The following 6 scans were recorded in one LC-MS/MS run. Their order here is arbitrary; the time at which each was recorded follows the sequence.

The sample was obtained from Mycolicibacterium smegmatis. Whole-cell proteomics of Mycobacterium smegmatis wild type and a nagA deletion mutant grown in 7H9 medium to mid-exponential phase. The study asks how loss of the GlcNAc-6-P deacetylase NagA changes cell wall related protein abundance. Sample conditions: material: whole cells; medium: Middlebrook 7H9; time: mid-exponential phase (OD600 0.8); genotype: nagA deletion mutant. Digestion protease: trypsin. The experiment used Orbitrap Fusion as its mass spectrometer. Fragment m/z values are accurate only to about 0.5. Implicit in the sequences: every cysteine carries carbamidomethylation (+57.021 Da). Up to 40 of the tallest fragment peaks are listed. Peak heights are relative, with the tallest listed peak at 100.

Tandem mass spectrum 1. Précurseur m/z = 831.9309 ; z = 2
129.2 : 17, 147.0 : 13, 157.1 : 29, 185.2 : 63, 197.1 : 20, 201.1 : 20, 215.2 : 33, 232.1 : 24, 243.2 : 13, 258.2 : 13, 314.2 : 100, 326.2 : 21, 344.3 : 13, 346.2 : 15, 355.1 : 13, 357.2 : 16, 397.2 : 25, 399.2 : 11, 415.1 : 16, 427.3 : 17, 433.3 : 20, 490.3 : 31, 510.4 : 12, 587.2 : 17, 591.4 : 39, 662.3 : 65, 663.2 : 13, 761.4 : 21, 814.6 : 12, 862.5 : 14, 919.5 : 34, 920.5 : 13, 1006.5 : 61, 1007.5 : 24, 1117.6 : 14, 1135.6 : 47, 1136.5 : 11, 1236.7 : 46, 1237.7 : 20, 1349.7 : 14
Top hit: IAELTESGTVATGSAQK - confident
Assigned peaks: 129.2 -> y1-H2O, 147.0 -> y1, 157.1 -> a2, 185.2 -> b2, 258.2 -> y2-NH3, 314.2 -> b3, 346.2 -> y3, 399.2 -> a4, 427.3 -> b4, 433.3 -> y4, 490.3 -> y5, 510.4 -> b5-H2O, 591.4 -> y6, 662.3 -> y7, 663.2 -> y7 iso1, 761.4 -> y8, 862.5 -> y9, 919.5 -> y10, 920.5 -> y10 iso1, 1006.5 -> y11, 1007.5 -> y11 iso1, 1117.6 -> y12-H2O, 1135.6 -> y12, 1136.5 -> y12 iso1, 1236.7 -> y13, 1237.7 -> y13 iso1, 1349.7 -> y14
Elution time: 36.1 minutes

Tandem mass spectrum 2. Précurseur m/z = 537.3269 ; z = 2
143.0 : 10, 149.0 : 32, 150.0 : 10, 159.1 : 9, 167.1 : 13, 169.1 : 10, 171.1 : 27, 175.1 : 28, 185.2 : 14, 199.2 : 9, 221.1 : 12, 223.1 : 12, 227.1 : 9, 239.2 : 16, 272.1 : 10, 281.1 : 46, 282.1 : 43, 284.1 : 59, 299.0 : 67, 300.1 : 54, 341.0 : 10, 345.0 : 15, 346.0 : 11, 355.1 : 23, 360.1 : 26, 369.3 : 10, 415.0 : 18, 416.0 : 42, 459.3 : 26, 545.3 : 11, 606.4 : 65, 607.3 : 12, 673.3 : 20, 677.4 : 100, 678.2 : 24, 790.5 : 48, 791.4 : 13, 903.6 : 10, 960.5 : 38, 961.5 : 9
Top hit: IGLLAFVANR - confident
Assigned peaks: 143.0 -> a2, 171.1 -> b2, 175.1 -> y1, 272.1 -> y2-NH3, 284.1 -> b3, 360.1 -> y3, 369.3 -> a4, 459.3 -> y4, 606.4 -> y5, 607.3 -> y5 iso1, 677.4 -> y6, 678.2 -> y6 iso1, 790.5 -> y7, 791.4 -> y7 iso1, 903.6 -> y8, 960.5 -> y9, 961.5 -> y9 iso1
Elution time: 85.0 minutes

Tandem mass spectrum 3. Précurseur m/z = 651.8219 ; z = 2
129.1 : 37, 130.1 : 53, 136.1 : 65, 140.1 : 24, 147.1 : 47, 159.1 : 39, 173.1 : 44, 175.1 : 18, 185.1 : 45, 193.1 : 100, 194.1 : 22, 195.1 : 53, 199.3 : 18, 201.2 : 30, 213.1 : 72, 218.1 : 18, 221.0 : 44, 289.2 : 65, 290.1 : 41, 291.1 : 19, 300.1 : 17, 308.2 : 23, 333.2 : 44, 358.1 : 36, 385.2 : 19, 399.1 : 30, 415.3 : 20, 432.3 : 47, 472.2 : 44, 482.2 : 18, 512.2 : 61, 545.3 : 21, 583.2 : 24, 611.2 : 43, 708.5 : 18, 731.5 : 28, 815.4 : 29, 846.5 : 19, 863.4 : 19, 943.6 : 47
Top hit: ETEPDWLVWK - confident
Assigned peaks: 129.1 -> y1-H2O, 147.1 -> y1, 159.1 -> imm(W), 213.1 -> b2-H2O, 333.2 -> y2, 415.3 -> y3-NH3, 432.3 -> y3, 545.3 -> y4, 731.5 -> y5, 846.5 -> y6, 943.6 -> y7
Elution time: 87.9 minutes

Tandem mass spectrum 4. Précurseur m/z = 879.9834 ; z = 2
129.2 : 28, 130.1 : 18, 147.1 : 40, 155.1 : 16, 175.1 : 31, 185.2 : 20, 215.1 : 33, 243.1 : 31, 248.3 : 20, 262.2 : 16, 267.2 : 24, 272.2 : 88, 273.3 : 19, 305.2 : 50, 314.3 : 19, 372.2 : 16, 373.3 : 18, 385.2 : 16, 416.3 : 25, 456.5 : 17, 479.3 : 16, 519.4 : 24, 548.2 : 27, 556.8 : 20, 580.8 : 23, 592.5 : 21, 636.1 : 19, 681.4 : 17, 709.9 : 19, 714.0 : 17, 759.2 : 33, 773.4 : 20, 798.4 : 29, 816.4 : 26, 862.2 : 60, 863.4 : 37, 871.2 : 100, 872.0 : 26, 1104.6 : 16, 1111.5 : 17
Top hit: LEAAVDRDKLETLGTK - confident
Assigned peaks: 129.2 -> y1-H2O, 147.1 -> y1, 215.1 -> a2, 243.1 -> b2, 248.3 -> y2, 305.2 -> y3, 314.3 -> b3, 385.2 -> b4, 519.4 -> y5, 580.8 -> y10++, 759.2 -> y14++, 871.2 -> precursor-H2O++, 1111.5 -> b10
Elution time: 36.3 minutes

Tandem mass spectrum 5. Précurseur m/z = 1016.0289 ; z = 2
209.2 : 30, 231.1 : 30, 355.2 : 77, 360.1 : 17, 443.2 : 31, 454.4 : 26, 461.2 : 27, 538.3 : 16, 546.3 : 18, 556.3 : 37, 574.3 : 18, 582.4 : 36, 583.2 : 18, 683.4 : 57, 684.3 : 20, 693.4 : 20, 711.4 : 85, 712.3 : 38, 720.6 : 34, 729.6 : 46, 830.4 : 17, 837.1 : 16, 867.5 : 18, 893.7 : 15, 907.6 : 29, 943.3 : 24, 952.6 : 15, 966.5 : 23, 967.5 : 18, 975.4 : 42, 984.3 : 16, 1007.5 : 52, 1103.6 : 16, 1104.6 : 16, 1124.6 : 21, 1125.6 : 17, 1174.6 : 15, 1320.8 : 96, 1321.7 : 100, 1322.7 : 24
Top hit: TEETLHPVGEAAVDKVHAK - confident
Assigned peaks: 231.1 -> b2, 355.2 -> y3, 360.1 -> b3, 443.2 -> b4-H2O, 454.4 -> y4, 461.2 -> b4, 546.3 -> a5, 556.3 -> b5-H2O, 574.3 -> b5, 582.4 -> y5, 583.2 -> y5 iso1, 683.4 -> a6, 693.4 -> b6-H2O, 711.4 -> b6, 712.3 -> b6 iso1, 729.6 -> y14++, 867.5 -> y8, 907.6 -> b8, 1007.5 -> precursor-H2O++, 1124.6 -> y11, 1125.6 -> y11 iso1, 1320.8 -> y13, 1321.7 -> y13 iso1
Elution time: 26.8 minutes

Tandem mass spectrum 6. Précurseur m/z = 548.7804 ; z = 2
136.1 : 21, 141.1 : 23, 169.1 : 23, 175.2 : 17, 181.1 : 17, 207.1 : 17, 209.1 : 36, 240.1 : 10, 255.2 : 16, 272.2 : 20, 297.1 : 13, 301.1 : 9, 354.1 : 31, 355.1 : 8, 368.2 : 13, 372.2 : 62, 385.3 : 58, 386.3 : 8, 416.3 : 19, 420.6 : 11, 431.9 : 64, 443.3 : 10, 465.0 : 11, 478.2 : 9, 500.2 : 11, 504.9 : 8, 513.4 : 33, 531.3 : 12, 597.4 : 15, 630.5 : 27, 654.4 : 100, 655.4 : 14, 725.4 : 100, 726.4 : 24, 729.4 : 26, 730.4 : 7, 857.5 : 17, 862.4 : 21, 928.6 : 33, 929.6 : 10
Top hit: AYHAGPDLPR - confident
Assigned peaks: 136.1 -> imm(Y), 175.2 -> y1, 207.1 -> a2, 255.2 -> y2-NH3, 272.2 -> y2, 354.1 -> b3-H2O, 355.1 -> b3-H2O iso1, 368.2 -> y3-NH3, 372.2 -> b3, 385.3 -> y3, 386.3 -> y3 iso1, 431.9 -> y8++, 443.3 -> b4, 500.2 -> b5 or y4, 513.4 -> y9++, 597.4 -> y5, 654.4 -> y6, 655.4 -> y6 iso1, 725.4 -> y7, 726.4 -> y7 iso1, 862.4 -> y8
Elution time: 26.0 minutes